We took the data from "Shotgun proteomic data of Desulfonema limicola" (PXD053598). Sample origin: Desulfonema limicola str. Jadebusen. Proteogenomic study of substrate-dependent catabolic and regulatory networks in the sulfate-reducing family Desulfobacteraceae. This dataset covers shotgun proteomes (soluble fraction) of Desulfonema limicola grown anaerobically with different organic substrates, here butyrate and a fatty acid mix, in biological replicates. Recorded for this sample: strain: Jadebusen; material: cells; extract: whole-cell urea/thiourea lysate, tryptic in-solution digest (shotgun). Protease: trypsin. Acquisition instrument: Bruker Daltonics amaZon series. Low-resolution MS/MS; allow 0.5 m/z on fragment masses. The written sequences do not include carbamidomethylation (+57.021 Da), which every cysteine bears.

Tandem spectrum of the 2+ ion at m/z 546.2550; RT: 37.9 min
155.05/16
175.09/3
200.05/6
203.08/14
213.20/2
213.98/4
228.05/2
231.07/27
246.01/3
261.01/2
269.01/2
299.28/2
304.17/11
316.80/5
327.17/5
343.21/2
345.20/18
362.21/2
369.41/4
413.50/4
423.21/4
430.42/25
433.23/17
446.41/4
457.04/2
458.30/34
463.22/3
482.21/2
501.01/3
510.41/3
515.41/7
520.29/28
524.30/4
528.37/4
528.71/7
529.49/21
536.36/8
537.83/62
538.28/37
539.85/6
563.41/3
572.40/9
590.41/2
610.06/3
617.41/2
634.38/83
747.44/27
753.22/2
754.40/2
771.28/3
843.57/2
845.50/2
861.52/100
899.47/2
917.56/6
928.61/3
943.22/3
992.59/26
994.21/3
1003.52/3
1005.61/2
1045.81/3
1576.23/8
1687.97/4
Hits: {"VMNINSEER": "99%"}
Mods: none
Elemental formula: C43H74N14O17S
Calculated monoisotopic mass: 1090.5077 Da
Precursor mass error: -11.2 ppm
Explained intensity: 58%
Cleavages seen: 8 of 8
Source protein: Small ribosomal subunit protein bS1 (rpsA1, A0A975B6P7)
Residues whose order the peaks leave open: none
Peak annotations: 861.52 y7, 634.38 y5, 458.30 b4, 520.29 y4, 231.07 b2, 747.44 y6, 992.59 y8, 345.20 b3, 433.23 y3, 203.08 a2, 304.17 y2, 572.40 b5, 917.56 b8, 327.17 b3-H2O, 175.09 y1, 899.47 b8-H2O, 617.41 y5-NH3, 843.57 y7-H2O, 213.20 b2-H2O